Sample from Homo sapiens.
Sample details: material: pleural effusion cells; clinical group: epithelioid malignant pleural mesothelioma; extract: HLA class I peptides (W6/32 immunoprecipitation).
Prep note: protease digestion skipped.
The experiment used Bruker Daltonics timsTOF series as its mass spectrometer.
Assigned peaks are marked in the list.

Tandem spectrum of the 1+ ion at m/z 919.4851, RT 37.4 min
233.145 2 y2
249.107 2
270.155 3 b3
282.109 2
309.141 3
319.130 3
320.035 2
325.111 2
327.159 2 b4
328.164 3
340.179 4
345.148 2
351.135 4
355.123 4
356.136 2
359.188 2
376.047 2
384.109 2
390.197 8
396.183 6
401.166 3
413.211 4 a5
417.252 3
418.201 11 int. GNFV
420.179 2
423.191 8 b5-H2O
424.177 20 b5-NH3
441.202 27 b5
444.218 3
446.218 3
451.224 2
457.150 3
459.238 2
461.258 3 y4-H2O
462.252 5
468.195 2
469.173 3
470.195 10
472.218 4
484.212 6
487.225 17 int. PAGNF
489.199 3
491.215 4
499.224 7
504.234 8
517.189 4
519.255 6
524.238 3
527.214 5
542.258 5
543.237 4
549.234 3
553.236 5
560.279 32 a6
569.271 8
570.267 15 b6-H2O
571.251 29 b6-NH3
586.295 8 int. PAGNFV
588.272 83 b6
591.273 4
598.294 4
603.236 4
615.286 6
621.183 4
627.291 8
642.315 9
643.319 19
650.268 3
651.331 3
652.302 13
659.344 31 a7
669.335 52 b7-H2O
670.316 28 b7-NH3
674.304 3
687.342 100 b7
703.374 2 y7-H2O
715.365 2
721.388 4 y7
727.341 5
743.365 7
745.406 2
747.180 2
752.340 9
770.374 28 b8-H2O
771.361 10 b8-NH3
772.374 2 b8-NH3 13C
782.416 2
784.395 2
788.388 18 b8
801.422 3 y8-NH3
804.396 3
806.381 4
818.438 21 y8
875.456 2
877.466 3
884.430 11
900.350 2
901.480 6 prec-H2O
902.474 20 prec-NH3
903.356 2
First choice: TPAGNFVTL (prob. 0.99)
Calculated mass: 918.4811 Da
Precursor error: -3.5 ppm
Intensity explained: 65%
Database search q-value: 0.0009
Organism: Homo sapiens
Residues the ladder does not order: none